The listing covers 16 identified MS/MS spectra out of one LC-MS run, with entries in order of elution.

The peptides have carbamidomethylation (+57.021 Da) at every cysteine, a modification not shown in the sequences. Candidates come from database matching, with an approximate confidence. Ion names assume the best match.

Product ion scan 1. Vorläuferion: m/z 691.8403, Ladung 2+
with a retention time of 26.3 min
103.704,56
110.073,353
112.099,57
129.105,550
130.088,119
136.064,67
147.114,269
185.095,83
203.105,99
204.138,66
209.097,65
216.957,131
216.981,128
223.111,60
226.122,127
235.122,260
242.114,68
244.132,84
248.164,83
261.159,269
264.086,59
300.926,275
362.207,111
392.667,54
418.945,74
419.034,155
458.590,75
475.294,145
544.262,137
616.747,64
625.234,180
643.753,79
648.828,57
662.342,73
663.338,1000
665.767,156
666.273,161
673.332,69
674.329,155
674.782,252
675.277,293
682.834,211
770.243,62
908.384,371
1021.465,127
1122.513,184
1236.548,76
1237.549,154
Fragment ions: 147.114 (y1), 261.159 (y2), 362.207 (y3), 475.294 (y4), 908.384 (b7), 1021.465 (b8), 1122.513 (b9), 1236.548 (b10), 129.105 (y1-H2O), 130.088 (y1-NH3), 244.132 (y2-NH3), 223.111 (a2), 682.834 (prec-H2O^2)
Interpretation: SYREQEDLTNK
Confidence: highly likely
Chemical formula: C57H91N17O23
Observed mass: 1381.666 Da

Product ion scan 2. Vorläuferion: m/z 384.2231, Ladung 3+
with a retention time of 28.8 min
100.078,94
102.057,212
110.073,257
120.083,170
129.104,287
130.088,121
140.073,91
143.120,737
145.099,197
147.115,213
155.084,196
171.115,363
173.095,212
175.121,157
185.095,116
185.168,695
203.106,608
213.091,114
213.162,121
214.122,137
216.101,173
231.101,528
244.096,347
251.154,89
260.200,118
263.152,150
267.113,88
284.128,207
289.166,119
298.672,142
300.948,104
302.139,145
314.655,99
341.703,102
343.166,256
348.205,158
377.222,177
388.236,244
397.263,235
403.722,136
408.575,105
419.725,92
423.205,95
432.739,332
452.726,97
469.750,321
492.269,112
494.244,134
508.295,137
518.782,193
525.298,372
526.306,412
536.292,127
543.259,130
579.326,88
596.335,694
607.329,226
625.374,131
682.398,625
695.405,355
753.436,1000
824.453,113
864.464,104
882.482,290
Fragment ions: 175.121 (y1), 289.166 (y2), 388.236 (y3), 525.298 (y4), 263.152 (y4^2), 596.335 (y5), 298.672 (y5^2), 695.405 (y6), 348.205 (y6^2), 824.453 (y7), 469.750 (y8^2), 213.162 (b2), 403.722 (y7-H2O^2), 185.168 (a2), 343.166 (internal VNE), 102.057 (immonium E), 110.073 (immonium H)
Interpretation: IVNEVAHVNR
Confidence: almost certain
Chemical formula: C49H83N17O15
Species: Brochothrix thermosphacta
Observed mass: 1149.647 Da
Looks chimeric with: VATEAGVEHIK, charge 3, m/z 385.22; its peaks: 147.115 (y1), 171.115 (b2), 260.200 (y2), 397.263 (y3), 526.306 (y4), 625.374 (y5), 682.398 (y6), 753.436 (y7), 882.482 (y8)

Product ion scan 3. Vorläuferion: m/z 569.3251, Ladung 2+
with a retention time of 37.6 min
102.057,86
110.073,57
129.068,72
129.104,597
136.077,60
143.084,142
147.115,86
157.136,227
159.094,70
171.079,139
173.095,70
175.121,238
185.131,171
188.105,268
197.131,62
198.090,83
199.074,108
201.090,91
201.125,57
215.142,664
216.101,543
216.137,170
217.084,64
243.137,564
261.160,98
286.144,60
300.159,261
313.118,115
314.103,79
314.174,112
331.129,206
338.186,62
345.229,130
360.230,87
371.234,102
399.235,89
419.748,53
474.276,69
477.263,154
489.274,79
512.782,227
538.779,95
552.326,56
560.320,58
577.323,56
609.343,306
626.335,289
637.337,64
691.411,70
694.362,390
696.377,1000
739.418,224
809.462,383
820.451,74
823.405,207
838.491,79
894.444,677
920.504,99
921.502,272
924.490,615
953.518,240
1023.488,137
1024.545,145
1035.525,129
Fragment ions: 147.115 (y1), 261.160 (y3), 360.230 (y4), 489.274 (y5), 626.335 (y6), 739.418 (y7), 838.491 (y8), 419.748 (y8^2), 953.518 (y9), 477.263 (y9^2), 512.782 (y10^2), 185.131 (b2), 300.159 (b3), 129.104 (y1-H2O), 157.136 (a2), 560.320 (prec-H2O^2), 286.144 (internal ADV), 102.057 (immonium E), 110.073 (immonium H)
Interpretation: IADVIHEVGGK
Confidence: almost certain
Chemical formula: C50H84N14O16
Species: Brochothrix thermosphacta
Observed mass: 1136.636 Da
Looks chimeric with: LEAEGYEGIR, charge 2, m/z 568.79; its peaks: 175.121 (y1), 243.137 (b2), 314.174 (b3), 345.229 (y3), 474.276 (y4), 637.337 (y5), 694.362 (y6), 823.405 (y7), 894.444 (y8), 1023.488 (y9)

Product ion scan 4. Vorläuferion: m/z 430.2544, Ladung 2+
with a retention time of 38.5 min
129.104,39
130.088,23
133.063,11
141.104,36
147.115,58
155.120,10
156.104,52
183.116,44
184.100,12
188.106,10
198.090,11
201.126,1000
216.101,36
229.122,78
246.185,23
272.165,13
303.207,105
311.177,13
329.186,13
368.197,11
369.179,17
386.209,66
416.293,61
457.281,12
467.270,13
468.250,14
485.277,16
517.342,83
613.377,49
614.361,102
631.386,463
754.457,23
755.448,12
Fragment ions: 147.115 (y1), 246.185 (y2), 303.207 (y3), 416.293 (y4), 517.342 (y5), 631.386 (y6), 229.122 (b2), 129.104 (y1-H2O), 130.088 (y1-NH3), 613.377 (y6-H2O), 614.361 (y6-NH3), 201.126 (a2), 188.106 (internal NT-CO), 198.090 (internal NT-H2O), 216.101 (internal NT), 272.165 (internal TLG), 311.177 (internal INT-H2O), 329.186 (internal INT), 386.209 (internal NTLG)
Interpretation: DINTLGVK
Confidence: almost certain
Chemical formula: C37H66N10O13
Species: Brochothrix thermosphacta
Observed mass: 858.494 Da

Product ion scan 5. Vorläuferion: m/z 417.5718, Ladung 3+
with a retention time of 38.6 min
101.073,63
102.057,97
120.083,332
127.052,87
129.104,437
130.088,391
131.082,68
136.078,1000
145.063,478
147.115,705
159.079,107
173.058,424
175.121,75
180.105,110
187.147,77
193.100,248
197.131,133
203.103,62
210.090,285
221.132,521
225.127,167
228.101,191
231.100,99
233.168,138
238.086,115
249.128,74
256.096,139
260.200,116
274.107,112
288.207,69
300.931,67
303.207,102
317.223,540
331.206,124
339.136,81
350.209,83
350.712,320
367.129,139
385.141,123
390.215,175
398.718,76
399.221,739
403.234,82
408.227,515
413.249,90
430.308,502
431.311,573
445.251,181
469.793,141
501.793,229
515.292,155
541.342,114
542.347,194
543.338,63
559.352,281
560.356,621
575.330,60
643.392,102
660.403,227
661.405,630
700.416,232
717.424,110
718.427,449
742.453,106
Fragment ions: 147.115 (y1), 303.207 (y3), 515.292 (y5), 643.392 (y6), 742.453 (y7), 445.251 (y8^2), 501.793 (y9^2), 575.330 (y10^2), 249.128 (b2), 129.104 (y1-H2O), 130.088 (y1-NH3), 413.249 (y8-CH4SO^2), 469.793 (y9-CH4SO^2), 221.132 (a2), 120.083 (immonium F)
Interpretation: TFIM[Oxidation]VKPDGVK
Confidence: almost certain
Chemical formula: C57H95N13O16S
Species: Brochothrix thermosphacta
Observed mass: 1249.694 Da

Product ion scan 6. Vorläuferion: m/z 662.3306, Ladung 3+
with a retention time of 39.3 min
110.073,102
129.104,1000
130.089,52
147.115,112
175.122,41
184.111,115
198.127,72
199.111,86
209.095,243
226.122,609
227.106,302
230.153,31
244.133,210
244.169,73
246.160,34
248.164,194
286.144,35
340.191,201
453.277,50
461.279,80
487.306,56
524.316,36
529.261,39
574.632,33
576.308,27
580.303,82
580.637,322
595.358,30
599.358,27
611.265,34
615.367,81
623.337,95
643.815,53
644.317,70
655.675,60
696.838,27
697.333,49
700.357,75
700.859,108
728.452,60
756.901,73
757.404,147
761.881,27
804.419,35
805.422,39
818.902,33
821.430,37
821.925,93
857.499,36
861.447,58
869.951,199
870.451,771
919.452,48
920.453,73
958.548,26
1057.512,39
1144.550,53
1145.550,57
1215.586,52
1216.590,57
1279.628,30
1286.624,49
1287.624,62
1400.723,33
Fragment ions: 175.122 (y1), 246.160 (y2), 487.306 (y4), 615.367 (y5), 728.452 (y6), 857.499 (y7), 958.548 (y8), 1400.723 (y12-H2O), 700.859 (y12-H2O^2), 110.073 (immonium H)
Interpretation: TQEHAEETTTELQQIAR
Confidence: highly likely
Chemical formula: C81H133N25O33
Species: Brochothrix thermosphacta
Observed mass: 1983.970 Da

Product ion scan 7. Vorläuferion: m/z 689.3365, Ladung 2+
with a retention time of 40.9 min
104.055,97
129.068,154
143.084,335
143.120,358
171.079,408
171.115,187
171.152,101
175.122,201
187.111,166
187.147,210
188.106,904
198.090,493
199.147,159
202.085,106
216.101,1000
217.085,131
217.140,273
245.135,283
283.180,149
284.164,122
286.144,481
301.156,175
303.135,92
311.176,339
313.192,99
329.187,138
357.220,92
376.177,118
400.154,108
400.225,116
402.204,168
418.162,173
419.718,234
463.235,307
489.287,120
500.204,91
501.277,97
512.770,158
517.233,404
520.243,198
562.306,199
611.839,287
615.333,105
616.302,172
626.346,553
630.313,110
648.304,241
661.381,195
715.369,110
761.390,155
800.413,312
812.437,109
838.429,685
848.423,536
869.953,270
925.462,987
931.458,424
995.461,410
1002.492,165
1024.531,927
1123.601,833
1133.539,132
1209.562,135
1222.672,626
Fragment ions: 175.122 (y1), 615.333 (y6), 800.413 (y8), 931.458 (y9), 1002.492 (y10), 1133.539 (y11), 245.135 (b2), 376.177 (b3), 217.140 (a2), 104.055 (immonium M)
Interpretation: MLMAMGQSGQAPR
Confidence: highly likely
Chemical formula: C55H96N18O17S3
Observed mass: 1376.658 Da
Looks chimeric with: NTIDTSNVVVVSPDHGGVTR, charge 3, m/z 689.70; its peaks: 216.101 (b2), 329.187 (b3), 489.287 (y5), 626.346 (y6), 838.429 (y8), 925.462 (y9), 1024.531 (y10), 1123.601 (y11), 1222.672 (y12)

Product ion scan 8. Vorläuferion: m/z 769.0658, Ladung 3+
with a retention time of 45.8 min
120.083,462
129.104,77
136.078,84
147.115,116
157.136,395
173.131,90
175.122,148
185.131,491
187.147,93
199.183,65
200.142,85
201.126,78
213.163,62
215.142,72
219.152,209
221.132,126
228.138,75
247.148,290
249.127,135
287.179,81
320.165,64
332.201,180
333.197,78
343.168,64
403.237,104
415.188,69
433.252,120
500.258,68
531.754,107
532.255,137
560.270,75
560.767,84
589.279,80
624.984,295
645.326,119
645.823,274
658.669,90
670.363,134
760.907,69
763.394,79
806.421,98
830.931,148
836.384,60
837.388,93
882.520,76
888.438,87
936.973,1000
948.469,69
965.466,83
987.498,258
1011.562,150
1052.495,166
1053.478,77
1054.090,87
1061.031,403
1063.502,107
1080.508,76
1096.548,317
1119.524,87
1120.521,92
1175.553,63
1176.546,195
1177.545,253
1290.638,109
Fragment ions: 175.122 (y1), 403.237 (y3), 830.931 (y14^2), 888.438 (y15^2), 936.973 (y16^2), 987.498 (y17^2), 658.669 (y17^3), 1061.031 (y18^2), 1096.548 (y19^2), 185.131 (b2), 332.201 (b3), 433.252 (b4), 645.326 (b6), 500.258 (y4-H2O), 157.136 (a2), 763.394 (prec-NH3^3), 221.132 (internal FT-CO), 249.127 (internal FT), 320.165 (internal AFT), 120.083 (immonium F)
Interpretation: IAFTPDEEIGRGPEKFDVER
Confidence: highly likely
Chemical formula: C102H157N27O34
Species: Brochothrix thermosphacta
Observed mass: 2304.176 Da
Looks chimeric with: VADEIEIVGIHDTK, charge 2, m/z 769.92; its peaks: 147.115 (y1), 415.188 (b4), 670.363 (y6), 882.520 (y8), 1011.562 (y9)

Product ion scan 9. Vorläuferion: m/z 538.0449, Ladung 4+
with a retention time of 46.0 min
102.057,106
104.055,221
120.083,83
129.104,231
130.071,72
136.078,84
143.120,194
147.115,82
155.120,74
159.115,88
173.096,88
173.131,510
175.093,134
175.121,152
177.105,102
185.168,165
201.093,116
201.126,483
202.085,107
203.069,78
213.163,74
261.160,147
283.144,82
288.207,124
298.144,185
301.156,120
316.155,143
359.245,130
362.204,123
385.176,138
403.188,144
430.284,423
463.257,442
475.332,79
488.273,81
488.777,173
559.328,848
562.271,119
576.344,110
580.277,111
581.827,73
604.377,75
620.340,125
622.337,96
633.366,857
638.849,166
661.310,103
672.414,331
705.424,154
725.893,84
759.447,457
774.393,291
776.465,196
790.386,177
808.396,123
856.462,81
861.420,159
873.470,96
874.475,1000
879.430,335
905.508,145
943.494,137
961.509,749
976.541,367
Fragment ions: 147.115 (y1), 475.332 (y4), 159.115 (y4^3), 604.377 (y5), 705.424 (y6), 776.465 (y7), 905.508 (y8), 976.541 (y9), 488.777 (y9^2), 581.827 (y11^2), 638.849 (y12^2), 661.310 (b6), 774.393 (b7), 873.470 (b8), 129.104 (y1-H2O), 175.093 (a2), 102.057 (immonium E), 104.055 (immonium M)
Interpretation: MANKTDLVNSVAEATELSKK
Confidence: almost certain
Chemical formula: C90H157N25O33S
Species: Brochothrix thermosphacta
Observed mass: 2148.150 Da
Looks chimeric with: LSDSLEAALR, charge 2, m/z 537.80; its peaks: 175.121 (y1), 201.126 (b2), 288.207 (y2), 316.155 (b3), 359.245 (y3), 403.188 (b4), 430.284 (y4), 559.328 (y5), 672.414 (y6), 759.447 (y7), 874.475 (y8), 961.509 (y9)

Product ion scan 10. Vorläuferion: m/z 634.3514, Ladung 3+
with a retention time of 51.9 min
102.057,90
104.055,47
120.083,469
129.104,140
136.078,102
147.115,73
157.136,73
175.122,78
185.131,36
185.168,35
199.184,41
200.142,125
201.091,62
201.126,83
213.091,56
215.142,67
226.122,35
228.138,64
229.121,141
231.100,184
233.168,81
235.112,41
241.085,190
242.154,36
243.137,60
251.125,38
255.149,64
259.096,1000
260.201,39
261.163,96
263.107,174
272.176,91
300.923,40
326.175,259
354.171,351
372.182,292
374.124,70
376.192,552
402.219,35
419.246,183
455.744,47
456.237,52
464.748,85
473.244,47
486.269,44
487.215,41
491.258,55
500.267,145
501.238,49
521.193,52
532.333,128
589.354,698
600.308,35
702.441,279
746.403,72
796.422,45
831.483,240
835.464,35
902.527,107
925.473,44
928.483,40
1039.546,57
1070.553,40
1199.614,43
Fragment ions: 175.122 (y1), 272.176 (y2), 419.246 (y3), 532.333 (y4), 589.354 (y5), 702.441 (y6), 831.483 (y7), 902.527 (y8), 229.121 (b2), 928.483 (b8), 464.748 (b8^2), 500.267 (b9^2), 1070.553 (b10), 1199.614 (b11), 600.308 (b11^2), 255.149 (y2-NH3), 402.219 (y3-NH3), 796.422 (b7-H2O), 455.744 (b8-H2O^2), 456.237 (b8-NH3^2), 491.258 (b9-H2O^2), 201.126 (a2), 473.244 (internal KNET), 102.057 (immonium E), 120.083 (immonium F)
Interpretation: IDIKNETNAAELGIFPR
Confidence: almost certain
Chemical formula: C84H137N23O27
Species: Brochothrix thermosphacta
Observed mass: 1900.032 Da

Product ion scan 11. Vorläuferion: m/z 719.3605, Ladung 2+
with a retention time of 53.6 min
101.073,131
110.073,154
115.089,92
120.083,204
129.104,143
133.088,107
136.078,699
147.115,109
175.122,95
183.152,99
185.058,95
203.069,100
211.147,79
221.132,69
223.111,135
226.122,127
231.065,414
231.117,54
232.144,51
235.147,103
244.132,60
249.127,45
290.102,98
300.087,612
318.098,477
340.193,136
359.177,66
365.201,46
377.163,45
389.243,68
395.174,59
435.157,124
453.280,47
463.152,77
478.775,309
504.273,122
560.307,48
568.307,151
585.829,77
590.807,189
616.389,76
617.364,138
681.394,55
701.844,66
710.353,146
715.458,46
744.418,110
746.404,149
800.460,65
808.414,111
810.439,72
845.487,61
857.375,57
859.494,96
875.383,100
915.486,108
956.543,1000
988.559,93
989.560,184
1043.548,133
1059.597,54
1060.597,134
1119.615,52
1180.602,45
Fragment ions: 175.122 (y1), 800.460 (y6), 915.486 (y7), 1043.548 (y8), 1180.602 (y9), 590.807 (y9^2), 395.174 (b3), 377.163 (b3-H2O), 710.353 (prec-H2O^2), 101.073 (immonium Q), 110.073 (immonium H), 120.083 (immonium F)
Interpretation: EQHQDAFLFFR
Confidence: highly likely
Chemical formula: C67H92N18O18
Species: Brochothrix thermosphacta
Observed mass: 1436.706 Da
Looks chimeric with: DDSYPLEIDLEK, charge 2, m/z 718.84; its peaks: 147.115 (y1), 231.065 (b2), 318.098 (b3), 389.243 (y3), 504.273 (y4), 617.364 (y5), 746.404 (y6), 859.494 (y7), 956.543 (y8), 1119.615 (y9)

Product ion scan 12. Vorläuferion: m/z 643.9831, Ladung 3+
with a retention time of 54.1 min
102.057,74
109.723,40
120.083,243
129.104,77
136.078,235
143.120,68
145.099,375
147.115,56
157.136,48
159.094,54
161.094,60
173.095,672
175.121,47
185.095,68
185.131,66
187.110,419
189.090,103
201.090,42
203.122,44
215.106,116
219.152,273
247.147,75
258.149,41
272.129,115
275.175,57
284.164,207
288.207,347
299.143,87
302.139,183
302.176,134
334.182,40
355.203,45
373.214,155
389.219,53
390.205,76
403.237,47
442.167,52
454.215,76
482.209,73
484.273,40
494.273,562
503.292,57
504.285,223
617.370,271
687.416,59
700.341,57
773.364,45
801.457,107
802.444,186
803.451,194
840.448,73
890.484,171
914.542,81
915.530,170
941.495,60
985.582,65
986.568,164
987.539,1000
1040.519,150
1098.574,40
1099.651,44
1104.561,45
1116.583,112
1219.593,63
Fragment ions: 147.115 (y1), 840.448 (y7), 941.495 (y8), 1104.561 (y9), 1219.593 (y10), 773.364 (y12^2), 215.106 (b2), 272.129 (b3), 129.104 (y1-H2O), 187.110 (a2), 102.057 (immonium E), 136.078 (immonium Y), 159.094 (immonium W)
Interpretation: DVGIYYDYTGIEHWAK
Confidence: highly likely
Chemical formula: C91H124N20O27
Observed mass: 1928.927 Da
Looks chimeric with: TAEPSWLTDLR, charge 2, m/z 644.84; its peaks: 173.095 (b2), 175.121 (y1), 288.207 (y2), 302.139 (b3), 403.237 (y3), 504.285 (y4), 617.370 (y5), 803.451 (y6), 890.484 (y7), 987.539 (y8), 1116.583 (y9)

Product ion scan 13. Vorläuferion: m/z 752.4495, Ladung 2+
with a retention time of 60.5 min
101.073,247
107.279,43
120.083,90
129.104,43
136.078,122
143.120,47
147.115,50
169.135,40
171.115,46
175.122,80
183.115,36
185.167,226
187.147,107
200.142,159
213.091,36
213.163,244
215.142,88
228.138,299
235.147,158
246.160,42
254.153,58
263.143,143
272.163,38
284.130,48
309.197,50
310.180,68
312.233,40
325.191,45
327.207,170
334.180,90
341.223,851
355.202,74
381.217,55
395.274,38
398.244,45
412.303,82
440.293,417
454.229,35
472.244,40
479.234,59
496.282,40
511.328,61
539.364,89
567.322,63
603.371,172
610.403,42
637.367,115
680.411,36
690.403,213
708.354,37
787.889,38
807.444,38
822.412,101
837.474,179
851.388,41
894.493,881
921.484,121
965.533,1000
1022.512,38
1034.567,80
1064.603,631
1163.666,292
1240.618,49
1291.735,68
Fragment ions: 175.122 (y1), 246.160 (y2), 603.371 (y5), 690.403 (y6), 837.474 (y7), 894.493 (y8), 965.533 (y9), 1064.603 (y10), 1163.666 (y11), 1291.735 (y12), 213.163 (b2), 341.223 (b3), 440.293 (b4), 539.364 (b5), 610.403 (b6), 637.367 (y12-H2O^2), 185.167 (a2), 143.120 (internal VA-CO), 171.115 (internal VA), 200.142 (internal VQ-CO), 228.138 (internal VQ), 327.207 (internal VQV), 398.244 (internal QVVA), 101.073 (immonium Q), 120.083 (immonium F)
Interpretation: LVQVVAGFSPLFAR
Confidence: almost certain
Chemical formula: C72H114N18O17
Species: Brochothrix thermosphacta
Observed mass: 1502.884 Da
Looks chimeric with: VYAFQSVMEVMAK, charge 2, m/z 751.88; its peaks: 147.115 (y1), 263.143 (b2), 334.180 (b3), 708.354 (y6), 1022.512 (y9), 1240.618 (y11)

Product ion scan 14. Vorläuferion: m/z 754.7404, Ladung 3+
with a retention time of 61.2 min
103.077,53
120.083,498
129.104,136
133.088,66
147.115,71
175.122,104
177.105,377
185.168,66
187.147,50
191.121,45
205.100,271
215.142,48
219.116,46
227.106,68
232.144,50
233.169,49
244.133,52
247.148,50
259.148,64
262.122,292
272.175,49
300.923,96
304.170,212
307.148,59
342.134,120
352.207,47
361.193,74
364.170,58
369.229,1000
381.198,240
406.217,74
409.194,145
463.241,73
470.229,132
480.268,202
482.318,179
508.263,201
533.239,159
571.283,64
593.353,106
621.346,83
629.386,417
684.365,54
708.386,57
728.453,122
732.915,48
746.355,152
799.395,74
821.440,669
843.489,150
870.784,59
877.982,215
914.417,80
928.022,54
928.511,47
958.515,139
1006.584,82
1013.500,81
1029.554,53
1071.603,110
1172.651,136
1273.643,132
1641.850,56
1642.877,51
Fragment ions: 175.122 (y1), 272.175 (y2), 369.229 (y3), 482.318 (y4), 629.386 (y5), 728.453 (y6), 843.489 (y7), 958.515 (y8), 1071.603 (y9), 1172.651 (y10), 708.386 (y12^2), 821.440 (y14^2), 877.982 (y15^2), 1029.554 (y18^2), 205.100 (b2), 262.122 (b3), 409.194 (b4), 508.263 (b5), 621.346 (b6), 352.207 (y3-NH3), 177.105 (a2), 381.198 (a4), 480.268 (a5), 593.353 (a6), 187.147 (internal TL-CO), 215.142 (internal TL), 227.106 (internal PE), 244.133 (internal DK), 247.148 (internal FV), 304.170 (internal GFV), 342.134 (internal PED), 470.229 (internal PEDK), 571.283 (internal PEDKT), 684.365 (internal PEDKTL), 120.083 (immonium F)
Interpretation: GFGFVIPEDKTLDDVFIPPR
Confidence: almost certain
Chemical formula: C107H160N24O30
Species: Brochothrix thermosphacta
Observed mass: 2261.199 Da

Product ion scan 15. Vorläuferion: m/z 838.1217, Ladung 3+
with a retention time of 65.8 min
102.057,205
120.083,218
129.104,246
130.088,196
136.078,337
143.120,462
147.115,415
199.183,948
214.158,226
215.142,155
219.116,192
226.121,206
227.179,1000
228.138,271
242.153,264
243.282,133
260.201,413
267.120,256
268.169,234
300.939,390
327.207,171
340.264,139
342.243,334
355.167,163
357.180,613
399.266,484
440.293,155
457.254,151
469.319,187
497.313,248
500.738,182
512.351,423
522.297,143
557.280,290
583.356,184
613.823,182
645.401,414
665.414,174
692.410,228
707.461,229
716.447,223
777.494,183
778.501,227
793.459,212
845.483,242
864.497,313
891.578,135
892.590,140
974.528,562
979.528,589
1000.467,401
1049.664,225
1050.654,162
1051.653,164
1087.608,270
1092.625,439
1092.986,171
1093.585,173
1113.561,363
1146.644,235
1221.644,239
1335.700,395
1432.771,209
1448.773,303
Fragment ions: 147.115 (y1), 260.201 (y2), 645.401 (y7), 716.447 (y8), 845.483 (y9), 974.528 (y10), 1087.608 (y11), 1000.467 (b10), 500.738 (b10^2), 1113.561 (b11), 557.280 (b11^2), 613.823 (b12^2), 129.104 (y1-H2O), 130.088 (y1-NH3), 342.243 (y3-NH3), 102.057 (a1)
Interpretation: EAAAKAEAEEILAQLEEAGASAVIK
Confidence: highly likely
Chemical formula: C108H182N28O40
Species: Brochothrix thermosphacta
Observed mass: 2511.343 Da
Looks chimeric with: LILNELDATGLFDLK, charge 2, m/z 837.98; its peaks: 227.179 (b2), 340.264 (b3), 522.297 (y4), 583.356 (b5), 692.410 (y6), 793.459 (y7), 864.497 (y8), 1221.644 (y11), 1335.700 (y12), 1448.773 (y13)

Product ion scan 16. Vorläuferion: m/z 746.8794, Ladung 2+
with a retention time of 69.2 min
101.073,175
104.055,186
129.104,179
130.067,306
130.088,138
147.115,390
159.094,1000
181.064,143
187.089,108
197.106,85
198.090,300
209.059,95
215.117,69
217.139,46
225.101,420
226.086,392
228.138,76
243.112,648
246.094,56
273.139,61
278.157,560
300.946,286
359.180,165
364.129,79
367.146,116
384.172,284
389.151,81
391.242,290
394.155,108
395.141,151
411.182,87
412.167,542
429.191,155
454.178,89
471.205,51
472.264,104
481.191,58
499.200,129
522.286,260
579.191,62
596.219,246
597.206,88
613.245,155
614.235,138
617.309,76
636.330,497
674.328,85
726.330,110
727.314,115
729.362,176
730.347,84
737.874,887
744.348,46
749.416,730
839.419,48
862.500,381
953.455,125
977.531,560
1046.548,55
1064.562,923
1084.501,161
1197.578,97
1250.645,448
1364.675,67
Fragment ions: 147.115 (y1), 278.157 (y2), 391.242 (y3), 522.286 (y4), 636.330 (y5), 749.416 (y6), 862.500 (y7), 977.531 (y8), 1064.562 (y9), 1250.645 (y10), 243.112 (b2), 429.191 (b3), 744.348 (b6), 129.104 (y1-H2O), 130.088 (y1-NH3), 1046.548 (y9-H2O), 617.309 (y10-NH3^2), 674.328 (y11-NH3^2), 225.101 (b2-H2O), 226.086 (b2-NH3), 411.182 (b3-H2O), 412.167 (b3-NH3), 499.200 (b4-NH3), 613.245 (b5-H2O), 614.235 (b5-NH3), 726.330 (b6-H2O), 727.314 (b6-NH3), 839.419 (b7-H2O), 953.455 (b8-H2O), 1084.501 (b9-H2O), 101.073 (a1), 215.117 (a2), 737.874 (prec-H2O^2), 228.138 (internal LN), 246.094 (internal NM), 359.180 (internal LNM), 389.151 (internal WSD), 472.264 (internal ILNM), 104.055 (immonium M), 159.094 (immonium W)
Interpretation: QNWSDILNMLMK
Confidence: almost certain
Chemical formula: C65H105N17O19S2
Observed mass: 1491.744 Da

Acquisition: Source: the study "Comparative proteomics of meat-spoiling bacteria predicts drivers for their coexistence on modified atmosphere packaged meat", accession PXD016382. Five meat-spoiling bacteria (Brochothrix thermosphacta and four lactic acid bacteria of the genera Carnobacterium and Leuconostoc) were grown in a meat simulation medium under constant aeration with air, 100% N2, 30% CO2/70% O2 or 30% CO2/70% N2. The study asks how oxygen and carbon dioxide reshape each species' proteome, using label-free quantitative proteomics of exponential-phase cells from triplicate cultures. Digest: trypsin. The measurements used Q Exactive HF-X as the mass spectrometer and HCD for fragmentation.